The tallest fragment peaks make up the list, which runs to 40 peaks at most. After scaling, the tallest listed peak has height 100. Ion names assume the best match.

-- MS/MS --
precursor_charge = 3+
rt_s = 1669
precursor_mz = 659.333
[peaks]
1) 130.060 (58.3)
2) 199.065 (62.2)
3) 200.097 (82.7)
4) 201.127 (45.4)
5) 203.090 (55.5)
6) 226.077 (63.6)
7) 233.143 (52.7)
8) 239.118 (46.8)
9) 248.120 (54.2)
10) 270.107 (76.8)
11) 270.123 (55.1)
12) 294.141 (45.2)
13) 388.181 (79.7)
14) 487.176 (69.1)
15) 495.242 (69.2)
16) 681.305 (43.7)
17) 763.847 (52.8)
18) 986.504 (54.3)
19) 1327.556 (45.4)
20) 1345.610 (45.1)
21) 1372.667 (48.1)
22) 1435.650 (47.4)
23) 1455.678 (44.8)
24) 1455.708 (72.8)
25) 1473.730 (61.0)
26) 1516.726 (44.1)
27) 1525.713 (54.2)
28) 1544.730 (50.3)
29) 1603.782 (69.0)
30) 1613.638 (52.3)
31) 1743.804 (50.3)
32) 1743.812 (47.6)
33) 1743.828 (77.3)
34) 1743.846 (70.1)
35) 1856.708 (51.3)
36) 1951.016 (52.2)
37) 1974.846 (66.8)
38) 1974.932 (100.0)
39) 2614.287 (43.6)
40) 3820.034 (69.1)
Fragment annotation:
ion	m/z
b16	1743.828
b13	1473.730
b14-H2O²⁺	763.847
y2	233.143
b14	1544.730
b12	1372.667
b13-H2O	1455.678
a14	1516.726
Suggested sequence: LNEDLRSWTAADTAAQIT
Confidence: tentative, 60%
Other candidates: something unlisted (tentative, 40%)

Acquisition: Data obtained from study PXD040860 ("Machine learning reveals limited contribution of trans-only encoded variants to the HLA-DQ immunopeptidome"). Material from Homo sapiens was analysed. Recorded for this sample: run type: fraction series; strain: IHW09060; material: HLA-homozygous B lymphoblastoid cells; medium: RPMI with 15% fetal bovine serum and sodium pyruvate; extract: HLA-DQ-bound peptides (SPVL3 antibody affinity eluate); fraction: RP-HPLC fraction 22. No protease was added before measurement. These spectra were measured on TripleTOF 5600.